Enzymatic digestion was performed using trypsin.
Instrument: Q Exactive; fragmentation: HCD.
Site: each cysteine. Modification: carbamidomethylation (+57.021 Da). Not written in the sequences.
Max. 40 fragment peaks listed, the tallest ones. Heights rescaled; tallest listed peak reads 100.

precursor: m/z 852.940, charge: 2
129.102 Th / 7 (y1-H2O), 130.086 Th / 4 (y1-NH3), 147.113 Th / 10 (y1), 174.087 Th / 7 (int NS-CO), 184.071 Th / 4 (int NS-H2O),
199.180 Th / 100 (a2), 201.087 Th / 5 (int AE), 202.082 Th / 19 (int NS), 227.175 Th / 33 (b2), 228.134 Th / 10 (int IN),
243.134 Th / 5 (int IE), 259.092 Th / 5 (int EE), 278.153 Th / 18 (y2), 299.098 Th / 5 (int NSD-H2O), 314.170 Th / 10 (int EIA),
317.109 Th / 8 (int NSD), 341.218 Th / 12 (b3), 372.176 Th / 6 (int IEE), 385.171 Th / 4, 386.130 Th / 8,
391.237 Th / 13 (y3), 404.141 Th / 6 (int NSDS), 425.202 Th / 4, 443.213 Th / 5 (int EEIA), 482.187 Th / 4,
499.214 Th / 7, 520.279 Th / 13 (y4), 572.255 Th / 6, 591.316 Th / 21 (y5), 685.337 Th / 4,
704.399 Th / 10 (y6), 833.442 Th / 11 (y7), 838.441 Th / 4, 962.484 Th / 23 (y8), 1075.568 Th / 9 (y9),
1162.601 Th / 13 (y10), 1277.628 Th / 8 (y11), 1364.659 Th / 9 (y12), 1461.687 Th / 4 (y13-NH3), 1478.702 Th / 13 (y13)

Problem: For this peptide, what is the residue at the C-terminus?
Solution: K (lysine).

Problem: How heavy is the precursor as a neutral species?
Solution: Mass (neutral) 1703.865 Da, computed as (m/z − 1.00728) × 2.

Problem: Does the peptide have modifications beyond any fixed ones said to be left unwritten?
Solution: None.

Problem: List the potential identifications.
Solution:
1. IINSDSIEEIAEIMK (99%)

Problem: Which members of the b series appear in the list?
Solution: b2 and b3.

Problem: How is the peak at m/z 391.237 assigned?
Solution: m/z 391.237 = y3; the last 3 residues (IMK), charge 1+.

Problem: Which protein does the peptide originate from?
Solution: Phosphotransferase enzyme II, A component (VSAL_II0825, B6ES93), residues 133 to 147.

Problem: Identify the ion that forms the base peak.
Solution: The annotation at m/z 199.180 is a2, which stands for the first 2 residues (II), charge 1+, minus CO.